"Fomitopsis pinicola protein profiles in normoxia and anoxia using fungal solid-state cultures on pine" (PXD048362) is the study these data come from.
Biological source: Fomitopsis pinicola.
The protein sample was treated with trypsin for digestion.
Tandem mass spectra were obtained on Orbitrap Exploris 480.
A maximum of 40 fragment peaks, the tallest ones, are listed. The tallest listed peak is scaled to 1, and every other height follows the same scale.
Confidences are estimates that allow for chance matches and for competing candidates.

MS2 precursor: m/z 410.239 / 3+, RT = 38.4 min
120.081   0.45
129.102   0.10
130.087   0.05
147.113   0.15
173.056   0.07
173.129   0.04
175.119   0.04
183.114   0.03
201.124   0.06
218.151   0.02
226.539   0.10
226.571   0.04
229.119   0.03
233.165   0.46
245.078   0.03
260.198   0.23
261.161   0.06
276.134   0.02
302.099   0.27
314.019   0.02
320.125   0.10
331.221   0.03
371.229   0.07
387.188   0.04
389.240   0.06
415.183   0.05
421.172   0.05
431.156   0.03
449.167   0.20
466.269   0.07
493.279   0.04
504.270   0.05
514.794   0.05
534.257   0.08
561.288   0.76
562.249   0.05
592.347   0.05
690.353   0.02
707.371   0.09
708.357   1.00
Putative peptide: LSPSTLLADRR, fairly confident, 90%
Mods: none | Molecular formula: C52H93N17O17
Peak identities: 466.269 is y8++, 201.124 is b2+, 514.794 is y9++, 173.129 is a2+, 175.119 is y1+, 183.114 is b2-H2O+, 331.221 is y2+